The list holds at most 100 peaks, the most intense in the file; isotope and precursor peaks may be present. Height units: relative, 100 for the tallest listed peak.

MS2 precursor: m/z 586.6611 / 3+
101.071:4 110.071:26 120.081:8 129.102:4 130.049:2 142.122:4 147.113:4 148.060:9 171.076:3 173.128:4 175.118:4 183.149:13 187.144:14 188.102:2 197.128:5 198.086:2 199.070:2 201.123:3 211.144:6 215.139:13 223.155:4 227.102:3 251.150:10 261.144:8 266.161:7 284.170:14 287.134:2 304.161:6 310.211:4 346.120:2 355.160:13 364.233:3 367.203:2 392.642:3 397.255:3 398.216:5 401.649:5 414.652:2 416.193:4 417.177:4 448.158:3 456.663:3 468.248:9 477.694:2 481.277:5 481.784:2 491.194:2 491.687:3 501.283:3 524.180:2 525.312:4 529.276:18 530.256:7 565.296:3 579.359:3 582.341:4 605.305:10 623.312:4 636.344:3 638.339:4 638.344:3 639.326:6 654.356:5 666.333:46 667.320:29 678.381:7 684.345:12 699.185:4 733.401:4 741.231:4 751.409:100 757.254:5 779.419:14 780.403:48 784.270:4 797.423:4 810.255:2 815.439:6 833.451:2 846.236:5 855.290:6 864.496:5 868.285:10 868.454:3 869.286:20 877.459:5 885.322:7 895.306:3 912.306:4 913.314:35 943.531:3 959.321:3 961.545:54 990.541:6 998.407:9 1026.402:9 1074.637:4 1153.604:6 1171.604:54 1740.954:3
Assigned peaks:
101.071  a1
110.071  immonium H
120.081  immonium F
129.102  y1-H2O
147.113  y1
183.149  int. LP-CO
188.102  a2
198.086  b2-H2O
199.070  b2-NH3
211.144  int. LP
223.155  int. LH-CO
227.102  int. PE
251.150  int. LH
266.161  y2-H2O
284.170  y2
287.134  b3
355.160  int. PEQ
364.233  int. LHL
367.203  y6-H2O²⁺
397.255  y3
398.216  int. FLH
416.193  b4-H2O
417.177  b4-NH3
468.248  int. LPEQ
481.277  y8²⁺
525.312  y4
529.276  b5-H2O
530.256  b5-NH3
565.296  int. PLPEQ
605.305  int. PEQIH
636.344  y5-H2O
654.356  y5
666.333  b6-H2O
667.320  b6-NH3
678.381  int. PLPEQI
684.345  b6
733.401  y6-H2O
751.409  y6
779.419  b7-H2O
780.403  b7-NH3
797.423  b7
864.496  y7
877.459  b8-NH3
943.531  y8-H2O
961.545  y8
990.541  b9-NH3
1074.637  y9
Assignment: QSAFLHLPLPEQIHK, probability 99%
PTMs: none
Molecular formula: C82H128N22O21
Calculated monoisotopic mass: 1756.9624 Da
Precursor error: -0.6 ppm
Bond coverage: 10 of 14
Measured neutral mass: 1756.961 Da
Order taken from the database: Q1-A3, F4-H6

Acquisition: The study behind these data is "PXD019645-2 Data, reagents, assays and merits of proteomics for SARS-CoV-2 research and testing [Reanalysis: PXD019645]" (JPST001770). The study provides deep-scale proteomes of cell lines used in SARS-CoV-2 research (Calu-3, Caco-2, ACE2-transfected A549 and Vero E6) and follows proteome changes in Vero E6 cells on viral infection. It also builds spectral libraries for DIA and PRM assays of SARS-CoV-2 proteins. The protein sample was treated with trypsin for digestion. Analysis was carried out on Orbitrap Fusion Lumos.